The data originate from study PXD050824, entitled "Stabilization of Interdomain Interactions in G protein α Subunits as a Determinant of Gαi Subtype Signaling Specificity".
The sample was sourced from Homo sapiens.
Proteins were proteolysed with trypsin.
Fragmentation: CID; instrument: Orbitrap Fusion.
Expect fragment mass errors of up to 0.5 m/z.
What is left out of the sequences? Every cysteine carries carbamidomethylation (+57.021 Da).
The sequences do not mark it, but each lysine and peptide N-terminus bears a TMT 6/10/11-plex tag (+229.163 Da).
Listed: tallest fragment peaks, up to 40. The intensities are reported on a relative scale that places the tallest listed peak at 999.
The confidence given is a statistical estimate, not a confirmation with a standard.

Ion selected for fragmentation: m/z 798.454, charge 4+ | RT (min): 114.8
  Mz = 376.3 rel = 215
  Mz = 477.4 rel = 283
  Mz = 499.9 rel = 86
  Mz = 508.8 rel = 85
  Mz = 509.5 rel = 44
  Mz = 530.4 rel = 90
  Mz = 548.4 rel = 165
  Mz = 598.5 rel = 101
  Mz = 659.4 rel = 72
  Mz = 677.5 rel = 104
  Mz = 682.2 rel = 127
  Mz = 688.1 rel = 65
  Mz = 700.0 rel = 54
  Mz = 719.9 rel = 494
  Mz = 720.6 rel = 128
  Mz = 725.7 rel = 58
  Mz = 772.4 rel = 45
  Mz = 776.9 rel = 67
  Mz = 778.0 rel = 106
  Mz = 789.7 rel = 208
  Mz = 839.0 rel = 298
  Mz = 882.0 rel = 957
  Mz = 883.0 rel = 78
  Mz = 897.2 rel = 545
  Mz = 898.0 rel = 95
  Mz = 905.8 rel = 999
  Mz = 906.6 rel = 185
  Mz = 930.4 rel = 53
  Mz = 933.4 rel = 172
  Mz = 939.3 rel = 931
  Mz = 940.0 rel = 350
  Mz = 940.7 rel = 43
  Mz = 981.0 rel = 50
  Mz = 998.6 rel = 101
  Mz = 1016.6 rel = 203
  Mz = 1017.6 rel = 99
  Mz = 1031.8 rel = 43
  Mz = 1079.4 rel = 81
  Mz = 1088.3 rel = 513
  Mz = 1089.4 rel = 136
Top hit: AHEEQLKEAQAVPATLPELEATK
Conf.: probable
Mods: only the fixed ones
Chemical formula: C133[13C]12H239N32[15N]3O44
Calculated mass: 3189.7854 Da
Share of listed intensity explained: 67%
Backbone bonds with an ion: 8 of 22
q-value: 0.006
Neutral mass: 3189.787 Da
Order not fixed by the main ion series: A1-V12, P13-A14, P17-L19
Annotated peaks:
| m/z | ion |
|---|---|
| 905.8 | b(21)³⁺ |
| 882.0 | b(20)³⁺ |
| 939.3 | b(22)³⁺ |
| 897.2 | b(12)²⁺ |
| 1088.3 | b(16)²⁺ |
| 477.4 | y(2) |
| 376.3 | y(1) |
| 1016.6 | y(7) |
| 548.4 | y(3) |
| 677.5 | y(4) |
| 598.5 | b(12)³⁺ |
| 998.6 | y(7)-H2O |
| 1017.6 | y(7) M+1 |
| 530.4 | y(3)-H2O |
| 508.8 | y(7)²⁺ |
| 659.4 | y(4)-H2O |
| 688.1 | b(15)³⁺ |
| 700.0 | y(11)²⁺ |
| 981.0 | b(14)²⁺ |
| 772.4 | y(5)-H2O |
| 1031.8 | b(15)²⁺ |